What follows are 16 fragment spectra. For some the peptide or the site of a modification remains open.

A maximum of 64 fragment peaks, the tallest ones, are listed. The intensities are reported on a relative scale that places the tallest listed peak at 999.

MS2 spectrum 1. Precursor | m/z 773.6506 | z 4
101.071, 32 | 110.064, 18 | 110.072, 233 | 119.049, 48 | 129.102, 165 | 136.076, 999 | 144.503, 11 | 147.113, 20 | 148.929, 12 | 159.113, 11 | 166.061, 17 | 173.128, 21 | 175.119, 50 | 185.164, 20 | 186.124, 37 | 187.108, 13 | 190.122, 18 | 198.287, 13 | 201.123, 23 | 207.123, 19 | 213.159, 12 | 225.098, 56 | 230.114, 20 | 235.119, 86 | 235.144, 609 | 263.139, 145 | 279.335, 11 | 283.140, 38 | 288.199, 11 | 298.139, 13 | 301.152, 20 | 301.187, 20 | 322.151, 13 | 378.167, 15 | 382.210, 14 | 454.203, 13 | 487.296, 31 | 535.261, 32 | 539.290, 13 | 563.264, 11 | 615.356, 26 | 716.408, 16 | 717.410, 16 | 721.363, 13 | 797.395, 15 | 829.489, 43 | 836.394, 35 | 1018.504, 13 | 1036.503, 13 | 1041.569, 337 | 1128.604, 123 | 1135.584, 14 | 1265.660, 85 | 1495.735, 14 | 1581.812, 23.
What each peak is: 175.119 y1 | 288.199 y2 | 487.296 y4 | 615.356 y5 | 716.408 y6 | 829.489 y7 | 1041.569 y9 | 1128.604 y10 | 1265.660 y11 | 1581.812 y14 | 263.139 b2 | 378.167 b3 | 797.395 b7 | 235.144 a2 | 159.113 internal-SV-28 | 173.128 internal-TV-28 | 185.164 internal-VL-28 | 186.124 internal-GK | 187.108 internal-SV | 201.123 internal-TV | 207.123 internal-PH-28 | 213.159 internal-VL | 225.098 internal-HS | 230.114 internal-TQ | 235.119 internal-PH | 301.152 internal-DGK | 322.151 internal-PHS | 454.203 internal-STQH | 101.071 imm. Q | 110.072 imm. H | 136.076 imm. Y
Candidate: YVDGKPHSVDTVVLSTQHSPDITQAQIR (90%)
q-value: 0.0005

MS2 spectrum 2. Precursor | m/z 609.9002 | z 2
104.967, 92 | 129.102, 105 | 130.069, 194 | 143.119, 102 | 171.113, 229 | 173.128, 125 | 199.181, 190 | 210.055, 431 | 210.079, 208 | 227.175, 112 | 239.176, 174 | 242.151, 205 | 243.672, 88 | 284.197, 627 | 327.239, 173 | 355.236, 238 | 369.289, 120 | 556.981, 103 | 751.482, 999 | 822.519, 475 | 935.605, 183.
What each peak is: 751.482 y7 | 822.519 y8 | 935.605 y9 | 171.113 b2 | 284.197 b3 | 143.119 a2 | 199.181 internal-LI-28 | 227.175 internal-LI | 355.236 internal-GLIA
Candidate: LGLIAPILVGPR (90%)
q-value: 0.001

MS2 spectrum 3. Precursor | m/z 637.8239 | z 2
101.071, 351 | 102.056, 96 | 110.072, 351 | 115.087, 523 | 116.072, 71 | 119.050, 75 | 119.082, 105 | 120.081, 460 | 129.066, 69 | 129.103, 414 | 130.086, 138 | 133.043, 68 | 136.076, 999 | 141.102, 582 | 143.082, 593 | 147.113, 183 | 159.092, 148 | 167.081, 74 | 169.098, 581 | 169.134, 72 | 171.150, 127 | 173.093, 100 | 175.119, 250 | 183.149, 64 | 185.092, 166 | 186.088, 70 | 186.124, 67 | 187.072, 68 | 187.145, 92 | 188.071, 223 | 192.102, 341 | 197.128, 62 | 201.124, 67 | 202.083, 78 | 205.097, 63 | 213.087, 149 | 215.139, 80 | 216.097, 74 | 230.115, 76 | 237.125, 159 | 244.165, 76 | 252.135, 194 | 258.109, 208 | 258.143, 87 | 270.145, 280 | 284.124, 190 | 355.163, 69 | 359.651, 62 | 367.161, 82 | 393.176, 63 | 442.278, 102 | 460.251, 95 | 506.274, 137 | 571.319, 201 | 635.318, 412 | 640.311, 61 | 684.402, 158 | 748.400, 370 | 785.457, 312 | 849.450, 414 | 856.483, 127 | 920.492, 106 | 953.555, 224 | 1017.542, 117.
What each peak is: 175.119 y1 | 506.274 y4 | 635.318 y5 | 748.400 y6 | 849.450 y7 | 920.492 y8 | 1017.542 y9 | 143.082 b2 | 258.109 b3 | 355.163 b4 | 442.278 y4-64 | 571.319 y5-64 | 684.402 y6-64 | 785.457 y7-64 | 115.087 a2 | 230.115 a3 | 252.135 internal-PAT-18 | 270.145 internal-PAT | 284.124 internal-ADP | 102.056 imm. E
Candidate: AADPATIEAM[+15.9949]LR (99%)
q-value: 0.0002

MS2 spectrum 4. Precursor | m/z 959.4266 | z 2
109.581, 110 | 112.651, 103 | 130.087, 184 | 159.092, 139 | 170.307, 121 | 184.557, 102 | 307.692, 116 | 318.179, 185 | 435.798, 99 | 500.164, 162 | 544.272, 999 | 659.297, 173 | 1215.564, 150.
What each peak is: 318.179 y3 | 544.272 y5 | 659.297 y6 | 1215.564 y12 | 130.087 y1-17 | 500.164 b5-17 | 159.092 imm. W
Candidate: TGDNEWSGGEILDPENGK (60%) or something else (40%)

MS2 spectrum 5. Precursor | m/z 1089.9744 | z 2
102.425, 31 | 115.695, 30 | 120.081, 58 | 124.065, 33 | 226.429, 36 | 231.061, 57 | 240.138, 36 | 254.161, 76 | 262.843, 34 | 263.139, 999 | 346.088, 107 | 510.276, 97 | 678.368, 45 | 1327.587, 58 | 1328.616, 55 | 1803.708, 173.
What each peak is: 263.139 y2 | 254.161 b2 | 510.276 b4 | 678.368 b6 | 1327.587 b12 | 1803.708 b16 | 231.061 internal-DD | 346.088 internal-DDD | 120.081 imm. F
Candidate: RPQQPASNGFEDMDDDIPF (90%)
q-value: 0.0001

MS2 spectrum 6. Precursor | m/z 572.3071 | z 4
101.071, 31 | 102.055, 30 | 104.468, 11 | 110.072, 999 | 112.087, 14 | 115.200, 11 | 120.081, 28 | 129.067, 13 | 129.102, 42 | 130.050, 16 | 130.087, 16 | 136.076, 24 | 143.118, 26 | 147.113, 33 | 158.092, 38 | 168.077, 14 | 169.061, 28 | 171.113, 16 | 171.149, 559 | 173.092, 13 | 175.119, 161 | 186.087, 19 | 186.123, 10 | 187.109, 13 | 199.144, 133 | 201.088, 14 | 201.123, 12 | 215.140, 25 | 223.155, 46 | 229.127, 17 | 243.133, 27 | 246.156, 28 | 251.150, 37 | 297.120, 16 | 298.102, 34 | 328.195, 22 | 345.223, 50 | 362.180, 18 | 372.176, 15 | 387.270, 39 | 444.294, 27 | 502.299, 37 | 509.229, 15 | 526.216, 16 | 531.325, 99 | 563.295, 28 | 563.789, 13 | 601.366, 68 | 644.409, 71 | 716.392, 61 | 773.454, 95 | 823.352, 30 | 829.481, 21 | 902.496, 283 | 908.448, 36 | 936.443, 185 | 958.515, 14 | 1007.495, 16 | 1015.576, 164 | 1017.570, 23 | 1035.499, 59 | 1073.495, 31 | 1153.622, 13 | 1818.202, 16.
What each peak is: 175.119 y1 | 246.156 y2 | 345.223 y3 | 444.294 y4 | 531.325 y5 | 644.409 y6 | 773.454 y7 | 902.496 y8 | 1015.576 y9 | 199.144 b2 | 158.092 y1-17 | 229.127 y2-17 | 328.195 y3-17 | 171.149 a2 | 143.118 internal-VA-28 | 171.113 internal-VA | 173.092 internal-AE-28 | 187.109 internal-SV | 201.088 internal-AE | 201.123 internal-SI | 215.140 internal-IE-28 | 223.155 internal-IH-28 | 243.133 internal-IE | 251.150 internal-IH | 372.176 internal-IEE | 102.055 imm. E | 110.072 imm. H | 112.087 imm. R-17 | 136.076 imm. Y
Candidate: VVAEDRYTSIHIEELSVVAR (99%)
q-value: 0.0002

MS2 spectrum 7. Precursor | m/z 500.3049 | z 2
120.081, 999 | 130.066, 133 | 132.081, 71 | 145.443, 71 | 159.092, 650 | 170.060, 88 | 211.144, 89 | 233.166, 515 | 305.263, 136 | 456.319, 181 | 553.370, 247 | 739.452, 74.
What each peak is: 456.319 y4 | 553.370 y5 | 739.452 y6 | 233.166 a2 | 211.144 internal-PL | 120.081 imm. F | 159.092 imm. W
Candidate: FIWPPLVK (90%)
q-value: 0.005

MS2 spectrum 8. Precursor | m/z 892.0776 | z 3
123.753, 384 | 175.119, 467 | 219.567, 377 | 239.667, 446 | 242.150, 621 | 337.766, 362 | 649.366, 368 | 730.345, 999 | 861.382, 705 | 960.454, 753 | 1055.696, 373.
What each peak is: 175.119 y1 | 730.345 y7 | 861.382 y8 | 960.454 y9 | 242.150 b2
Candidate: LQAAMEEAQGAEGGNSGIVMPDGSQAR (60%) or something else (40%)

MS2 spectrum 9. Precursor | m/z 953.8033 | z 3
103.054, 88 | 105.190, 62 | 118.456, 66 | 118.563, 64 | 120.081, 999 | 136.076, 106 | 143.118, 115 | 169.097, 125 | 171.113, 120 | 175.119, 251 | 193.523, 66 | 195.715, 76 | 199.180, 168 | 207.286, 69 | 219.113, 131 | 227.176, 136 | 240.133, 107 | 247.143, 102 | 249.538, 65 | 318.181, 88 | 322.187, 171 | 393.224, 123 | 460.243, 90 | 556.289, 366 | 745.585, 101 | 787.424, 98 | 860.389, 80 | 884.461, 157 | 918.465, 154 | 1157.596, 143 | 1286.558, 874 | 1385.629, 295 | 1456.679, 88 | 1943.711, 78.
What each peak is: 175.119 y1 | 322.187 y2 | 393.224 y3 | 556.289 y4 | 884.461 y7 | 1286.558 y11 | 1385.629 y12 | 1456.679 y13 | 227.176 b2 | 918.465 b9 | 1157.596 b12 | 199.180 a2 | 143.118 internal-AV-28 | 169.097 internal-PA | 171.113 internal-AV | 219.113 internal-FA | 240.133 internal-PAA | 247.143 internal-VF | 318.181 internal-AVF | 120.081 imm. F | 136.076 imm. Y
Candidate: LLAGYGTQNPAAVFAVGDDDQSIYAFR (90%)
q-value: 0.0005

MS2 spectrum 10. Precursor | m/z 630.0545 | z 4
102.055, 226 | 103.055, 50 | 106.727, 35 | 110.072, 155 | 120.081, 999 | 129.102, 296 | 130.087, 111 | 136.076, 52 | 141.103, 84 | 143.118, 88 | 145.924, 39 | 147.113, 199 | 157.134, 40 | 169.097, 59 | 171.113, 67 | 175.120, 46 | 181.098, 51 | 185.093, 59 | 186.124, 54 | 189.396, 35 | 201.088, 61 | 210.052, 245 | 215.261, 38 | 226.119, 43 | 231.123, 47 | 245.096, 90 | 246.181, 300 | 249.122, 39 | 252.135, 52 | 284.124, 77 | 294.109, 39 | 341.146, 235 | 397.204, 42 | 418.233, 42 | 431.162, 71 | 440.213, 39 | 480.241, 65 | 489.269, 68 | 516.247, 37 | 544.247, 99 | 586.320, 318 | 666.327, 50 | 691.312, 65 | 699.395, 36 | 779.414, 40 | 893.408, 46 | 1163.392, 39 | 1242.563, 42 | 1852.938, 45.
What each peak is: 147.113 y1 | 246.181 y2 | 418.233 y4 | 489.269 y5 | 586.320 y6 | 699.395 y7 | 245.096 b2 | 431.162 b4 | 544.247 b5 | 691.312 b6 | 129.102 y1-18 | 130.087 y1-17 | 181.098 b2-64 | 252.135 b3-64 | 516.247 a5 | 141.103 internal-PA-28 | 169.097 internal-PA | 186.124 internal-GK | 201.088 internal-AE | 226.119 internal-PAG | 284.124 internal-PAD | 341.146 internal-PAGD | 440.213 internal-PAGDV | 102.055 imm. E | 110.072 imm. H | 120.081 imm. F
Candidate: M[+15.9949]PADLFAEFEGKHVDDLPAGDVK (90%)
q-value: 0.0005

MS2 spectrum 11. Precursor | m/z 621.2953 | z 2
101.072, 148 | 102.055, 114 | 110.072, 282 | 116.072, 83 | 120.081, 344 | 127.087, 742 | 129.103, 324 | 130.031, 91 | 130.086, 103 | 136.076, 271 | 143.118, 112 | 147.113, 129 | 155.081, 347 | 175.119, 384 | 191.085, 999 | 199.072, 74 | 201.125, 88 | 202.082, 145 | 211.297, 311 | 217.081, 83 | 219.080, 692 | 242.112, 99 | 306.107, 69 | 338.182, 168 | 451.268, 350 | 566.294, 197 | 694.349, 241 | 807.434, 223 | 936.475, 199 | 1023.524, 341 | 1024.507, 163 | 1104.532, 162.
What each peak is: 175.119 y1 | 338.182 y2 | 451.268 y3 | 566.294 y4 | 694.349 y5 | 807.434 y6 | 936.475 y7 | 1023.524 y8 | 219.080 b2 | 306.107 b3 | 155.081 b2-64 | 242.112 b3-64 | 191.085 a2 | 199.072 internal-SE-18 | 217.081 internal-SE | 101.072 imm. Q | 102.055 imm. E | 136.076 imm. Y
Candidate: M[+15.9949]ASELQDLYR (99%)
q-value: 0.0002

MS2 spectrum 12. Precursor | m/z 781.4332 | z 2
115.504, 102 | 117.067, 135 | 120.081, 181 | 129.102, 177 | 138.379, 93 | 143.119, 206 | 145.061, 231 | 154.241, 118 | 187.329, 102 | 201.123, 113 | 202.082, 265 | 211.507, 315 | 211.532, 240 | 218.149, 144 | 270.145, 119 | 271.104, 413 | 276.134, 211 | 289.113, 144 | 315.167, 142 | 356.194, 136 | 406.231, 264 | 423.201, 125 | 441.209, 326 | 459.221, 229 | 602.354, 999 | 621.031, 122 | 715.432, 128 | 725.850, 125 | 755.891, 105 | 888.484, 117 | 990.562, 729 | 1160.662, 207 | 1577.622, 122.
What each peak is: 218.149 y2 | 406.231 y4 | 602.354 y6 | 715.432 y7 | 990.562 y10 | 1160.662 y12 | 145.061 b2 | 202.082 b3 | 289.113 b4 | 459.221 b6 | 129.102 y1-18 | 201.123 y2-17 | 271.104 b4-18 | 441.209 b6-18 | 117.067 a2 | 276.134 internal-GFA | 315.167 internal-GGSL | 120.081 imm. F
Candidate: SGGSLGIGFAIPVSTAK (99%)
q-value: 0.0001

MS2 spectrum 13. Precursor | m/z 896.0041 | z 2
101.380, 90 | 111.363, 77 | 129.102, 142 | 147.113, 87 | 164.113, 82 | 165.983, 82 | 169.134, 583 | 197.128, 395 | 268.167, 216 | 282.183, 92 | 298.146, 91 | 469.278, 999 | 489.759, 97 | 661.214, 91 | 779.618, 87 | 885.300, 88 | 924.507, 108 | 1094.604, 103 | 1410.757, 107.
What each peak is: 147.113 y1 | 469.278 y5 | 1094.604 y12 | 1410.757 y16 | 282.183 b3 | 924.507 b11 | 129.102 y1-18 | 169.134 internal-PV-28 | 197.128 internal-PV | 268.167 internal-APV
Candidate: LAPVASGTGLGDLGLPPGAK (90%)
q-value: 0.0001

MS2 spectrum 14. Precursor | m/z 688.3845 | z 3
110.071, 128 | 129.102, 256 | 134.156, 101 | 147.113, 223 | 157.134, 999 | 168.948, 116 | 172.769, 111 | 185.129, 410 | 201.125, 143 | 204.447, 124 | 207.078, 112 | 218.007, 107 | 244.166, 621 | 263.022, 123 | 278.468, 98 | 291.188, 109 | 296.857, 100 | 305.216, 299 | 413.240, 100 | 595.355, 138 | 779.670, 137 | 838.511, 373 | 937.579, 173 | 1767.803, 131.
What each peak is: 147.113 y1 | 244.166 y2 | 838.511 y7 | 937.579 y8 | 185.129 b2 | 413.240 b4 | 129.102 y1-18 | 157.134 a2 | 595.355 internal-PIIRD
Candidate: ALLDIEDNEIVPIIRDPK (90%)
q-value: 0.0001

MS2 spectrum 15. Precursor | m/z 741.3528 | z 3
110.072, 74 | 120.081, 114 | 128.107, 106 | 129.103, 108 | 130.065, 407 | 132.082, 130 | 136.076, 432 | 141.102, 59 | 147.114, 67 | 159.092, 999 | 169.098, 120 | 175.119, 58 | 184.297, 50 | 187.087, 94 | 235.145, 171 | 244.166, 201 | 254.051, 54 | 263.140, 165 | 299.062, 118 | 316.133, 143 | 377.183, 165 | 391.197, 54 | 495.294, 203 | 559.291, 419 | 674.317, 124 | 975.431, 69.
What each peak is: 147.114 y1 | 244.166 y2 | 391.197 y3 | 559.291 y5 | 674.317 y6 | 975.431 y9 | 263.140 b2 | 377.183 b3 | 129.103 y1-18 | 495.294 y5-64 | 235.145 a2 | 141.102 internal-PA-28 | 169.098 internal-PA | 316.133 internal-PAM[+15.9949] | 136.076 imm. Y | 159.092 imm. W
Candidate: VYNLTGGVDAWASDVDPAM[+15.9949]PK (90%)
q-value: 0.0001

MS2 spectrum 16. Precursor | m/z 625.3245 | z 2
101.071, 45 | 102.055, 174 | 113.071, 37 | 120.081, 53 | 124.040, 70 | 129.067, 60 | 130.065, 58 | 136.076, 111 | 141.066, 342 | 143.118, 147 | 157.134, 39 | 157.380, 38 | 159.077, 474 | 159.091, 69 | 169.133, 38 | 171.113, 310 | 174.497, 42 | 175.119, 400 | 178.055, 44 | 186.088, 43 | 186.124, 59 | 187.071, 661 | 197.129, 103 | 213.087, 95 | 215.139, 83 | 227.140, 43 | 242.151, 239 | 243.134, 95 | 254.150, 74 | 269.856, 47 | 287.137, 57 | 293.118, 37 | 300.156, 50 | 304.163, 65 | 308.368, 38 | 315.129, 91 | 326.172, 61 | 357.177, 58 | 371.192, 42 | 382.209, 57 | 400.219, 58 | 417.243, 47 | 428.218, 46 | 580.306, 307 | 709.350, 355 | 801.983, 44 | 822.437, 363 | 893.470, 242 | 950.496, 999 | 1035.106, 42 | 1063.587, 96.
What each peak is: 175.119 y1 | 304.163 y2 | 417.243 y3 | 580.306 y4 | 709.350 y5 | 822.437 y6 | 893.470 y7 | 950.496 y8 | 1063.587 y9 | 187.071 b2 | 300.156 b3 | 357.177 b4 | 428.218 b5 | 287.137 y2-17 | 400.219 y3-17 | 159.077 a2 | 101.071 internal-GA-28 | 129.067 internal-GA | 143.118 internal-IG-28 | 171.113 internal-IG | 215.139 internal-EI-28 | 242.151 internal-IGA | 243.134 internal-EI | 371.192 internal-EIGA | 102.055 imm. E | 136.076 imm. Y
Candidate: GEIGALEYLER (99%)
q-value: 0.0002

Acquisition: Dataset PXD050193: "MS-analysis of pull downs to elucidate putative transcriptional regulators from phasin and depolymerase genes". Sample species: Cupriavidus necator H16. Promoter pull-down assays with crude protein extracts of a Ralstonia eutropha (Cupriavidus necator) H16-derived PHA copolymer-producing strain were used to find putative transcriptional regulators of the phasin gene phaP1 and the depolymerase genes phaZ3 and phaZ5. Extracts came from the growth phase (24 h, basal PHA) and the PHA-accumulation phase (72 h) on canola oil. Enzyme: trypsin. The instrument was Q Exactive HF. Fragment m/z values are singly charged equivalents where a charge could be assigned, and as recorded otherwise.